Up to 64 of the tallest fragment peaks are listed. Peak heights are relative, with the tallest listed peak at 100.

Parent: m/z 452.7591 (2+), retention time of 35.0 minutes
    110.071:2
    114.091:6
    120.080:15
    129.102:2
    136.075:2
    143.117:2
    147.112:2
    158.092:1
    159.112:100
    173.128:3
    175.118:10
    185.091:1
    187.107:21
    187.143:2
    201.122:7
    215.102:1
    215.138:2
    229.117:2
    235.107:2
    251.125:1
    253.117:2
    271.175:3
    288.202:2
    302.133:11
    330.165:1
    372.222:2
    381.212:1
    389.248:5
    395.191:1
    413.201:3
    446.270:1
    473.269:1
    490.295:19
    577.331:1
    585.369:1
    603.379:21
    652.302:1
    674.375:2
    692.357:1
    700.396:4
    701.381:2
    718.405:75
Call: SVDLTTLR
Confidence in the match: very strong, 99%
Calculated monoisotopic mass: 903.5025 Da | Matched intensity: 85% | Cleavages seen: 6 of 7 | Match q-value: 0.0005 | Protein match: heme oxygenase (biliverdin-producing) (LOC116298139, A0A6P8I4I4) | Protein positions: 88-95
Matched peaks:
- 159.112: a2
- 718.405: y6
- 603.379: y5
- 187.107: b2
- 490.295: y4
- 302.133: b3
- 175.118: y1
- 201.122: DL-CO internal
- 389.248: y3
- 700.396: y6-H2O
- 271.175: y2-NH3
- 229.117: DL internal
- 288.202: y2
- 701.381: y6-NH3
- 215.138: LT internal
- 187.143: LT-CO internal
- 372.222: y3-NH3
- 473.269: y4-NH3
- 158.092: y1-NH3
- 215.102: VD internal
- 585.369: y5-H2O
- 330.165: DLT internal

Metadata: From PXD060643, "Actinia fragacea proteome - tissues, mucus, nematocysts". Derived from Actinia fragacea. Recorded for this sample: extract: SDT buffer protein extract, trypsin digest. Protein digestion was performed with trypsin. Which instrument? Q Exactive HF.